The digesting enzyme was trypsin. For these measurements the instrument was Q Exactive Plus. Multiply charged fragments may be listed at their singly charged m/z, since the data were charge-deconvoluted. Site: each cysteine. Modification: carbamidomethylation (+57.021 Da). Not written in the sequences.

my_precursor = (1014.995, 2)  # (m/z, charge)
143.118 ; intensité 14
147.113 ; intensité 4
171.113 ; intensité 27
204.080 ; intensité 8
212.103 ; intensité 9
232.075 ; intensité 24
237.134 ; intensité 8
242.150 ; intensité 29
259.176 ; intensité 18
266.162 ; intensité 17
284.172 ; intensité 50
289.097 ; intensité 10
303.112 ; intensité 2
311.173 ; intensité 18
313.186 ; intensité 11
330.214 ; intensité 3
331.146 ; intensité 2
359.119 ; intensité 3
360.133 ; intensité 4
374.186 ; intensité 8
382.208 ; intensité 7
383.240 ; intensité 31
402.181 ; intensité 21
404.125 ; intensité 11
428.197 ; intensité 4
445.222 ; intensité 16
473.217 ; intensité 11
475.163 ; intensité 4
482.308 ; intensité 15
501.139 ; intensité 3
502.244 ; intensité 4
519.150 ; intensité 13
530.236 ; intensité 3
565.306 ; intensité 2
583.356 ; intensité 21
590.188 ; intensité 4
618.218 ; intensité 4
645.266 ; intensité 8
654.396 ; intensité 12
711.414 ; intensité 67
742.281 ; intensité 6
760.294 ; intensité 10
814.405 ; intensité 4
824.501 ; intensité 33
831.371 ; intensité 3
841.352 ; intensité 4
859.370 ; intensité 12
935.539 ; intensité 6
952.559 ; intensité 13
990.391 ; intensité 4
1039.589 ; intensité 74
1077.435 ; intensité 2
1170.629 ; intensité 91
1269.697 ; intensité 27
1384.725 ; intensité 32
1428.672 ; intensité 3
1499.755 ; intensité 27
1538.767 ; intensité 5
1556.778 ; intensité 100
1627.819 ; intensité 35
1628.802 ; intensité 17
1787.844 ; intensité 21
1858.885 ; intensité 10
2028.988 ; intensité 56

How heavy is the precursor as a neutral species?
2027.975 Da, which is the difference m/z − 1.00728 multiplied by 2.

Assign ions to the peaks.
a2 at 143.118, y1 at 147.113, b2 at 171.113, internal-AC-CO at 204.080, internal-AC at 232.075, internal-VH at 237.134, b3 at 242.150, y2-H2O at 266.162, y2 at 284.172, internal-CAG at 289.097, internal-ACA at 303.112, internal-AGDD at 359.119, internal-ACAG at 360.133, a4 at 374.186, y3 at 383.240, b4 at 402.181, internal-CAGD at 404.125, a5 at 445.222, b5 at 473.217, y4 at 482.308, a6 at 502.244, b6 at 530.236, y5 at 583.356, b7 at 645.266, y6 at 654.396, y7 at 711.414, b8-H2O at 742.281, b8 at 760.294, y16^2 at 814.405, y8 at 824.501, b9-H2O at 841.352, y9-NH3 at 935.539, y9 at 952.559, y10 at 1039.589, b11 at 1077.435, y11 at 1170.629, y12 at 1269.697, y13 at 1384.725, y14 at 1499.755, y15-H2O at 1538.767, y15 at 1556.778, y16 at 1627.819, y17 at 1787.844, y18 at 1858.885, precursor at 2028.988

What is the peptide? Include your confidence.
* GLACAGDDVMSQLGATVVHK, 99%

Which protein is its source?
Myo-inositol-1-phosphate synthase (ino, A0A060HMU4), residues 189 to 208.

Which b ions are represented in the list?
b2, b3, b4, b5, b6, b7, b8 and b11.